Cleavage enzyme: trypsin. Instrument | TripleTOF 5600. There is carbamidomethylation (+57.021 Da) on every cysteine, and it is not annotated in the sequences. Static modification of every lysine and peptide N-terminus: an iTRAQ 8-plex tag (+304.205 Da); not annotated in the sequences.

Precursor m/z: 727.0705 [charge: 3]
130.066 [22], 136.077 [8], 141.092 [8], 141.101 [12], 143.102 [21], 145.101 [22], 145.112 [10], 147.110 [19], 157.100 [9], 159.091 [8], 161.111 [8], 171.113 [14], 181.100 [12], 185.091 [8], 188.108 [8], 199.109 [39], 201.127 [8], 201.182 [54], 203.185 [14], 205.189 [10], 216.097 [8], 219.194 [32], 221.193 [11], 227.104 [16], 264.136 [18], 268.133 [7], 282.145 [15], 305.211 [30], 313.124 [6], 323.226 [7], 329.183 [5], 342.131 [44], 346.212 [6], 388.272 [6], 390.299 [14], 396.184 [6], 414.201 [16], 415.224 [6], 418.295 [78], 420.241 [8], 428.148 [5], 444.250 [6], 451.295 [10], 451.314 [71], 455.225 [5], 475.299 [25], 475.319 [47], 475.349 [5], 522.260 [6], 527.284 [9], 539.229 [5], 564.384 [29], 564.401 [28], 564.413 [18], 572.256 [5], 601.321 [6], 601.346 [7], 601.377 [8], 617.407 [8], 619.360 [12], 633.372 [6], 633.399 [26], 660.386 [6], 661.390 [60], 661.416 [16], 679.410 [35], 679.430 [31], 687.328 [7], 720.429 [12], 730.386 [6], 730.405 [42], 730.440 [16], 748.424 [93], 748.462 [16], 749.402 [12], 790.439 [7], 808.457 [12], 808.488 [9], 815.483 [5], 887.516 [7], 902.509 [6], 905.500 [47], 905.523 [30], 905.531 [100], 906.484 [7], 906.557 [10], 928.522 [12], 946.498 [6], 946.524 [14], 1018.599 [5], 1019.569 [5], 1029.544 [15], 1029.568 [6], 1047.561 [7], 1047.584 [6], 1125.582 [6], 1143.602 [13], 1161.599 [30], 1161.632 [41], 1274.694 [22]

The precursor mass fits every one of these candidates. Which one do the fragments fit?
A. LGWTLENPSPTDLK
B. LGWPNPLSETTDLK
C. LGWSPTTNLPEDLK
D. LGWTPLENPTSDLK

Option C. Matches (b and y ions) = 6 for A, 6 for B, 14 for C and 6 for D.

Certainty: 99%
Fragment matches:
| m/z | ion |
|---|---|
| 451.314 | y1 |
| 564.401 | y2 |
| 679.430 | y3 |
| 808.457 | y4 |
| 905.523 | y5 |
| 1018.599 | y6 |
| 418.295 | b1 |
| 475.319 | b2 |
| 661.390 | b3 |
| 748.424 | b4 |
| 946.524 | b6 |
| 1047.584 | b7 |
| 1161.632 | b8 |
| 1274.694 | b9 |
| 661.416 | y3-H2O |
| 887.516 | y5-H2O |
| 730.405 | b4-H2O |
| 928.522 | b6-H2O |
| 1029.568 | b7-H2O |
| 1143.602 | b8-H2O |
| 390.299 | a1 |
| 633.399 | a3 |
| 720.429 | a4 |
| 329.183 | int TNL |
| 342.131 | int PED |
| 527.284 | int PTTNL |
| 159.091 | imm W |
| 305.211 | intact tag |